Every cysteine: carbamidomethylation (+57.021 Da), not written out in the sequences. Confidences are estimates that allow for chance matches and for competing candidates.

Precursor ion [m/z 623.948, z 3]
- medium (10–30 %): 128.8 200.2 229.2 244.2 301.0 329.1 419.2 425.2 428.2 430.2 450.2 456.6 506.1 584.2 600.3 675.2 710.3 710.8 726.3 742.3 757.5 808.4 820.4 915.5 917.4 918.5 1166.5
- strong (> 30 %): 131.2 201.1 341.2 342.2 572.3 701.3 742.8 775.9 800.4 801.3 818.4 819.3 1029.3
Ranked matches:
1. SAPMAVM[+15.9949]HNDVEYAYR, 80%
2. SAPM[+15.9949]AVMHNDVEYAYR, 10%
Protein match: Xaa-Pro aminopeptidase (Tery_4599, Q10VZ9); Position in protein: 27-42; Measured neutral mass: 1868.822 Da
Interpreted peaks (top candidate): y4 572.3, y5 701.3, y6 800.4, y7 915.5, y8 1029.3, y9 1166.5, y9(2+) 584.2, y12(2+) 742.8, a2 131.2, a5 430.2

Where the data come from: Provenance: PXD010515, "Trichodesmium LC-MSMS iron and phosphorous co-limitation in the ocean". This sample is of Trichodesmium erythraeum IMS101 origin. Sample details: strain: IMS101. Protease used: trypsin. These spectra were measured on Orbitrap Fusion. Low-resolution MS/MS; allow 0.5 m/z on fragment masses.